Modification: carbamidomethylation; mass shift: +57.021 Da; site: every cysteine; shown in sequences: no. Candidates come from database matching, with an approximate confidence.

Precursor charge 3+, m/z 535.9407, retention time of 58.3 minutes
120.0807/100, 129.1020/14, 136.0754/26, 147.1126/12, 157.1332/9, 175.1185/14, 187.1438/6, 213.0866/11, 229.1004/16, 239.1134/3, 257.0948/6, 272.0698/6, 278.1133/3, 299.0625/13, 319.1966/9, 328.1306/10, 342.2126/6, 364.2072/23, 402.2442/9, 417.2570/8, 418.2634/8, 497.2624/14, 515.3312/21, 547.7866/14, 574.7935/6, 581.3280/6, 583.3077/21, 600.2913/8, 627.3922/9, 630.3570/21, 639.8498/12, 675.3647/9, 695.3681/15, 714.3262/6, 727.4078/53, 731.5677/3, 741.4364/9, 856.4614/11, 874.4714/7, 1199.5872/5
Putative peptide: ECTK[GG]VFPDLLNR (very high)
Modified residues: a diglycine remnant of ubiquitin on K4; Chemical formula: C69H112N20O22S; Theoretical neutral mass: 1604.7981 Da; Mass error: +1.4 ppm; Intensity explained: 51%; Bond coverage: 6 of 11; Source protein: Melanoma-associated antigen E1 (Magee1, Q6PCZ4); Location: 739-750; Neutral mass: 1604.800 Da; Residues the ladder does not order: E1-V5, L10-N11
Assignments:
120.0807  imm. F
727.4078  y6
364.2072  y6^2
630.3570  y5
515.3312  y4
175.1185  y1
213.0866  internal-PD
856.4614  y7-18
402.2442  y3
874.4714  y7
714.3262  b5-18
272.0698  b2-18
342.2126  internal-K[GG]V

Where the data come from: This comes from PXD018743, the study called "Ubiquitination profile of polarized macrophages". Origin (species): Mus musculus. enzyme=trypsin. The instrument was Q Exactive, and the fragmentation method was HCD.